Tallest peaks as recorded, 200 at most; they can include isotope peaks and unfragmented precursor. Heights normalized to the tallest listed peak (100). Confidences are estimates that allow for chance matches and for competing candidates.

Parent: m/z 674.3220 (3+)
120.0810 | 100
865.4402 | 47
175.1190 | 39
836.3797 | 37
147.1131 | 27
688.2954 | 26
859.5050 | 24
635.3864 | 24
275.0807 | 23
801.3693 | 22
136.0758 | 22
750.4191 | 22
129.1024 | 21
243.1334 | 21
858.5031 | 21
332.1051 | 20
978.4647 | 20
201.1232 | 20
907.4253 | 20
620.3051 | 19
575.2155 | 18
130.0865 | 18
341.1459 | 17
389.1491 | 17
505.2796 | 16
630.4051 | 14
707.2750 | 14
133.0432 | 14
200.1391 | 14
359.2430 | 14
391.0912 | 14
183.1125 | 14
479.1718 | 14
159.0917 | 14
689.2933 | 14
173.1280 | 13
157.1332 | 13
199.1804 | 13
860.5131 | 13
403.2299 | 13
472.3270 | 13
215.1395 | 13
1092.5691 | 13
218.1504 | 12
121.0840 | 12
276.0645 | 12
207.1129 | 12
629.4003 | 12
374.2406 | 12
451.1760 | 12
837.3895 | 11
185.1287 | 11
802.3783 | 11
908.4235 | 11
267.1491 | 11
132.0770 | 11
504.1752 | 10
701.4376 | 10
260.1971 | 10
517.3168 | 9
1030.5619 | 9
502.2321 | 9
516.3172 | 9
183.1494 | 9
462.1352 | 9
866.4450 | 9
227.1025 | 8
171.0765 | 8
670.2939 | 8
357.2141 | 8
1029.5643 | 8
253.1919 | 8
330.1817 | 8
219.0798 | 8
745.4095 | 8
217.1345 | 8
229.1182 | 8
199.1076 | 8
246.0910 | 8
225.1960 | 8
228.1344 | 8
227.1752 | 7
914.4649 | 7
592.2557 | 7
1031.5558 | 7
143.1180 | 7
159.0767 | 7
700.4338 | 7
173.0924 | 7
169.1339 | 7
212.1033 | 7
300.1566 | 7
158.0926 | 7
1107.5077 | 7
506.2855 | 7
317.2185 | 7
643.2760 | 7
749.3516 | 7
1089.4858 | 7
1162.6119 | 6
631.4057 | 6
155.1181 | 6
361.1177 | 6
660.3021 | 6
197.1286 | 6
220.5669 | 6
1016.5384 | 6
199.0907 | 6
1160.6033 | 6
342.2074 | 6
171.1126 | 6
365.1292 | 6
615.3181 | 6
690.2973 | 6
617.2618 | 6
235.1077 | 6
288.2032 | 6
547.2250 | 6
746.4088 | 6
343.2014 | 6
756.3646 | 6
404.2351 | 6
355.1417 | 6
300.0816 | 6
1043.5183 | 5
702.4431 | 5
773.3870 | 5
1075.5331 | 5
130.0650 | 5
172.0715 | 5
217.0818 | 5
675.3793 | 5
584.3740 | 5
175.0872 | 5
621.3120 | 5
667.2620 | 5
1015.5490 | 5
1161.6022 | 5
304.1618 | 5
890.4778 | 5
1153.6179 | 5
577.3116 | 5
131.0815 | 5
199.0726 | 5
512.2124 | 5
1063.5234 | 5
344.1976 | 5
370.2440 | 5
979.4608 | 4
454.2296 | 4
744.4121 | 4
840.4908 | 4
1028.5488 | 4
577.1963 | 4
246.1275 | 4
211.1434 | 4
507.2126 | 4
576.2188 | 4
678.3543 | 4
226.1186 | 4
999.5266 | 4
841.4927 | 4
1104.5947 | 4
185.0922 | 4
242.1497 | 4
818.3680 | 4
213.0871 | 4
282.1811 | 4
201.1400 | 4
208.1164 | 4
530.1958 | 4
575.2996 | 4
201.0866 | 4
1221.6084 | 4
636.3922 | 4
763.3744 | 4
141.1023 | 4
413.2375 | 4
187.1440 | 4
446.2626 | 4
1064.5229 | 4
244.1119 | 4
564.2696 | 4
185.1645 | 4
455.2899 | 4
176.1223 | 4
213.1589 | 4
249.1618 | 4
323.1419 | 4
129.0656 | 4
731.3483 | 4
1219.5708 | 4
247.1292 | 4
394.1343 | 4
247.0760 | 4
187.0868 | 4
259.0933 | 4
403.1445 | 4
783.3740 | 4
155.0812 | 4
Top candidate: LADC[Carbamidomethyl]DLIIEAASEDMNIK (confidence 99%)
Calculated mass: 2019.9493 Da
Error: -2.5 ppm
Backbone bonds with an ion: 15 of 17
Neutral mass: 2019.944 Da
Stretches of unproven order: L1-A2, C4-D5
Fragment annotation: 129.1024 [y1-H2O], 130.0865 [y1-NH3], 133.0432 [imm. C(cam)], 147.1131 [y1], 157.1332 [a2], 185.1287 [b2], 260.1971 [y2], 300.1566 [b3], 357.2141 [y3-NH3], 361.1177 [internal DMN], 374.2406 [y3], 389.1491 [internal C[Carbamidomethyl]DL], 391.0912 [internal DC[Carbamidomethyl]D], 403.1445 [internal ASED], 455.2899 [internal DLII], 502.2321 [internal C[Carbamidomethyl]DLI], 504.1752 [internal DC[Carbamidomethyl]DL], 505.2796 [y4], 506.2855 [y4+i], 575.2155 [b5], 576.2188 [b5+i], 620.3051 [y5], 621.3120 [y5+i], 660.3021 [a6], 670.2939 [b6-H2O], 688.2954 [b6], 689.2933 [b6+i], 690.2973 [b6+2i], 731.3483 [y6-H2O], 749.3516 [y6], 773.3870 [a7], 783.3740 [b7-H2O], 801.3693 [b7], 802.3783 [b7+i], 818.3680 [y7-H2O], 836.3797 [y7], 837.3895 [y7+i], 907.4253 [y8], 908.4235 [y8+i], 914.4649 [b8], 978.4647 [y9], 979.4608 [y9+i], 1043.5183 [b9], 1089.4858 [y10-H2O], 1107.5077 [y10]
Another precursor seems to contribute: KGLATLC[Carbamidomethyl]IGGGMGTALIVER (3+, m/z 673.04): 175.1190 [y1], 304.1618 [y2], 370.2440 [b4], 403.2299 [y3], 516.3172 [y4], 584.3740 [b6], 629.4003 [y5], 700.4338 [y6], 744.4121 [b7], 858.5031 [y8], 1160.6033 [y12]

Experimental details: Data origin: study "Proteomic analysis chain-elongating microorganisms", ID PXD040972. Peptides were generated by digestion with trypsin. Tandem mass spectra were obtained on Q Exactive by means of HCD fragmentation.